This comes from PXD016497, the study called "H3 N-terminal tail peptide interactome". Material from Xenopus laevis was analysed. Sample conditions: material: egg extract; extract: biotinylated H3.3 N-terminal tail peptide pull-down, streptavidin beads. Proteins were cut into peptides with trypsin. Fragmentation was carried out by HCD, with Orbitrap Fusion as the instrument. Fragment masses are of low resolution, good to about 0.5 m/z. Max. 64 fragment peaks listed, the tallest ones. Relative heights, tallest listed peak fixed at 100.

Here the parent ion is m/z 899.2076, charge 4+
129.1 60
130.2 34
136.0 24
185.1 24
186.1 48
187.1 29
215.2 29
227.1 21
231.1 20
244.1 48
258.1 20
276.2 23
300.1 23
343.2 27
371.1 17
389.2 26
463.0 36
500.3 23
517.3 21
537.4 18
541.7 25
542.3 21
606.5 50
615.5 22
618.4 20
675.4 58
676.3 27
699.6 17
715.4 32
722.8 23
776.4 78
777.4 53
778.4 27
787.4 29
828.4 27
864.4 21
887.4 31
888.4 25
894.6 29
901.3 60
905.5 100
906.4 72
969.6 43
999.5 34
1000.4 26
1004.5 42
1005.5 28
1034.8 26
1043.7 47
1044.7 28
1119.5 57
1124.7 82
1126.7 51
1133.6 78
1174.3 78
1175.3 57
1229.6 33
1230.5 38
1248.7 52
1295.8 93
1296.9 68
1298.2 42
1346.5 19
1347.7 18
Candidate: NANYKPVLVTEITDELHFYVQDVETGTQLEK
Chance of being right: 99%
Monoisotopic mass: 3592.7937 Da
Bonds covered: 20 of 30
Measured neutral mass: 3592.801 Da
Labelled peaks: 276.2 [y2]; 389.2 [y3]; 517.3 [y4]; 618.4 [y5]; 675.4 [y6]; 776.4 [y7]; 905.5 [y8]; 1004.5 [y9]; 1119.5 [y10]; 1346.5 [y12]; 1126.7 [y19++]; 1298.2 [y22++]; 186.1 [b2]; 300.1 [b3]; 463.0 [b4]; 787.4 [b7]; 999.5 [b9]; 1229.6 [b11]; 615.5 [b11++]; 901.3 [b16++]; 969.6 [b17++]; 1124.7 [b19++]; 1174.3 [b20++]; 1295.8 [b22++]; 864.4 [b22+++]; 129.1 [y1-H2O]; 258.1 [y2-H2O]; 500.3 [y4-NH3 or b9++]; 136.0 [immonium Y]; 676.3 [y6 iso1]; 906.4 [y8 iso1]; 1000.4 [b9 iso1]; 1005.5 [y9 iso1]